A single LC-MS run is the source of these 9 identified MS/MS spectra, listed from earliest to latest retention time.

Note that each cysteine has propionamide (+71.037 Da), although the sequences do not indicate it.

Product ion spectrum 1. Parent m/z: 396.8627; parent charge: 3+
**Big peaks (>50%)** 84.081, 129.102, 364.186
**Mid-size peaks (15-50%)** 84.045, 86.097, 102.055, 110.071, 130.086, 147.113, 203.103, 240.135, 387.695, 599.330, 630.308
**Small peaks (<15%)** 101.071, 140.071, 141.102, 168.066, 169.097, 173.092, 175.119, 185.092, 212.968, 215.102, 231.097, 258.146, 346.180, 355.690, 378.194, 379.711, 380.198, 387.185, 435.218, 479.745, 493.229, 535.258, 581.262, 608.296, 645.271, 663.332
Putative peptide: TEAEKPEQEK (0.90)
Intensity explained: 54%
Fragment annotation: 129.102 = y1-H2O, 84.081 = K-NH3 immonium, 147.113 = y1, 630.308 = y5, 203.103 = a2, 84.045 = E-H2O immonium, 130.086 = y1-NH3, 102.055 = E immonium, 479.745 = y8^2, 231.097 = b2, 387.185 = y3-NH3, 535.258 = y9-H2O^2, 258.146 = y2-H2O, 101.071 = Q immonium, 435.218 = y7-H2O^2

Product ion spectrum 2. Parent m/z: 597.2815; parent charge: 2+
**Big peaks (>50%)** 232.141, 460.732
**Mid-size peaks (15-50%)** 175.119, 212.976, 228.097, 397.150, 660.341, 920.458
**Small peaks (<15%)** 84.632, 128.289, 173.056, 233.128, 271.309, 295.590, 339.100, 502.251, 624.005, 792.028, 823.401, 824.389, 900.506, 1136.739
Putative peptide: DGTPYNNEKR (0.99)
Intensity explained: 43%
Fragment annotation: 460.732 = y7^2, 920.458 = y7, 175.119 = y1, 660.341 = y5, 823.401 = y6, 173.056 = b2, 502.251 = y8-H2O^2

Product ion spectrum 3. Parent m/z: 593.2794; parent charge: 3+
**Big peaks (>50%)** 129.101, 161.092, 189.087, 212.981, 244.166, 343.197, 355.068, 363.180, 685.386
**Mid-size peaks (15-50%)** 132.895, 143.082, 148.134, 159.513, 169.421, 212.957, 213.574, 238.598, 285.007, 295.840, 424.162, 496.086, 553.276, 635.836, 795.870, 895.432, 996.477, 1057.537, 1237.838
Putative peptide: STGDM(ox)AAAGSVEPSKEPK (0.90)
Intensity explained: 35%
Fragment annotation: 685.386 = y6, 161.092 = a2, 343.197 = y6^2, 189.087 = b2, 129.101 = y1-H2O, 244.166 = y2, 635.836 = y13^2

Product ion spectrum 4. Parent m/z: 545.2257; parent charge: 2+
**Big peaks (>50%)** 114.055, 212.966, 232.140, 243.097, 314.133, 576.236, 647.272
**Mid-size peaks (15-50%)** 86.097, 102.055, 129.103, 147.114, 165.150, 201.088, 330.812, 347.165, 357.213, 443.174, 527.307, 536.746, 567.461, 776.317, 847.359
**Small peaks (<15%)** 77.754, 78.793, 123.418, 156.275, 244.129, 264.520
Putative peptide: (ac)-AEAEAGGDDGR (0.99)
Intensity explained: 66%
Fragment annotation: 243.097 = b2, 576.236 = y6, 647.272 = y7, 314.133 = b3, 114.055 = b1, 232.140 = y2, 102.055 = E immonium, 201.088 = internal EA, 776.317 = y8, 443.174 = b4, 847.359 = y9, 347.165 = y3

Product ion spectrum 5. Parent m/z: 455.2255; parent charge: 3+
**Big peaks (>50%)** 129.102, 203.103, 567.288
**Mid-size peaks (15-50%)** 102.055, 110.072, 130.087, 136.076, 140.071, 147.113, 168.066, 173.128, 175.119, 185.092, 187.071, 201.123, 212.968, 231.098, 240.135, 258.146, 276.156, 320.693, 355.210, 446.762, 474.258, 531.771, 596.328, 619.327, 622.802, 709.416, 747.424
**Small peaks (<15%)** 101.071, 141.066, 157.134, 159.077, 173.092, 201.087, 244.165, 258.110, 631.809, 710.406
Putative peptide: TEADAEKTLEEK (0.99)
Intensity explained: 63%
Fragment annotation: 203.103 = y3^2, 129.102 = y1-H2O, 567.288 = y10^2, 231.098 = b2, 147.113 = y1, 258.146 = y2-H2O, 531.771 = y9^2, 276.156 = y2, 619.327 = y5, 102.055 = E immonium, 474.258 = y8^2, 130.087 = y1-NH3, 187.071 = internal AD, 622.802 = y11-H2O^2, 747.424 = y6, 631.809 = y11^2, 159.077 = internal AD-CO, 201.087 = internal EA, 173.092 = internal EA-CO, 258.110 = internal ADA

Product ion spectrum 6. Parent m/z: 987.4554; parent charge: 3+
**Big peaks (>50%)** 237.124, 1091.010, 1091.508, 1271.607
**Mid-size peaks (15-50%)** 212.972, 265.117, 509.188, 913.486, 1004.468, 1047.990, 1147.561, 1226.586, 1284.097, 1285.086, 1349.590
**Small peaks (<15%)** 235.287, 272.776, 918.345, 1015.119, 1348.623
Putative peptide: TYEDGTISSNAANVEHPSCPPNPAYVR (0.90)
Intensity explained: 75%
Fragment annotation: 1091.508 = y20^2 isotope, 1271.607 = y11, 237.124 = a2, 1091.010 = y20^2, 265.117 = b2, 913.486 = y8, 1147.561 = y21^2, 1226.586 = y23^2, 1284.097 = y24^2, 509.188 = b4, 1348.623 = y25^2

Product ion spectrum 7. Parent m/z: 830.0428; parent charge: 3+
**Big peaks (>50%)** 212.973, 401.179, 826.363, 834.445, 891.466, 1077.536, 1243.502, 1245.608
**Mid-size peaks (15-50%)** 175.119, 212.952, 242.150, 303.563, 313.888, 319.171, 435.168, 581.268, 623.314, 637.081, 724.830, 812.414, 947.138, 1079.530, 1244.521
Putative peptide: REDPEAQCQDPAGEGPGFLTGSR (0.90)
Intensity explained: 56%
Fragment annotation: 1245.608 = y13, 826.363 = b7, 1243.502 = b10, 891.466 = y9, 401.179 = b3, 1077.536 = y11, 834.445 = y8, 175.119 = y1, 623.314 = y13^2, 319.171 = y3

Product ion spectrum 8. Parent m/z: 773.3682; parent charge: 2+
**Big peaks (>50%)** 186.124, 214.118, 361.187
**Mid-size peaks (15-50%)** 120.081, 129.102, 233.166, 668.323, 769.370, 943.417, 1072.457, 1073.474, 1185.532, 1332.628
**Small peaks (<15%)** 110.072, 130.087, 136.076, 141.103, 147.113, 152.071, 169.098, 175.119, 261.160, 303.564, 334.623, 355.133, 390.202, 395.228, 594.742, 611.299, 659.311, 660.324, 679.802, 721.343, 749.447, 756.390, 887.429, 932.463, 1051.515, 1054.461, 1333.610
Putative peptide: NVFIECTGTDFTK (0.99)
Intensity explained: 69%
Fragment annotation: 186.124 = a2, 214.118 = b2, 361.187 = b3, 120.081 = F immonium, 1072.457 = y9, 943.417 = y8, 129.102 = y1-H2O, 1185.532 = y10, 233.166 = internal FI-CO, 668.323 = y6, 769.370 = y7, 261.160 = internal FI, 395.228 = y3, 147.113 = y1, 611.299 = y5, 130.087 = y1-NH3, 390.202 = internal FIE

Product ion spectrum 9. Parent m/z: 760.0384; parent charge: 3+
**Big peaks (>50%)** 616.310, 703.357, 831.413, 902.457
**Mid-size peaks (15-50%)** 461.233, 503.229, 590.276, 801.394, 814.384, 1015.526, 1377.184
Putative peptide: VQQM(ox)IGQM(ox)DSLLAQLEADQK (0.90)
Intensity explained: 94%
Fragment annotation: 902.457 = y8, 831.413 = y7, 616.310 = b5, 703.357 = y6, 801.394 = b7, 1015.526 = y9, 590.276 = y5, 503.229 = b4, 461.233 = y4, 814.384 = y7-NH3

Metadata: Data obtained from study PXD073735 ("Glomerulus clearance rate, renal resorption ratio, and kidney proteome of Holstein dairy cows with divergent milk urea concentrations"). Species of origin: Bos taurus. Recorded for this sample: strain: German Holstein; material: kidney cortex and medulla; medium: total mixed ration, 15% crude protein. Proteins were subjected to digestion with trypsin. Run on Q Exactive HF.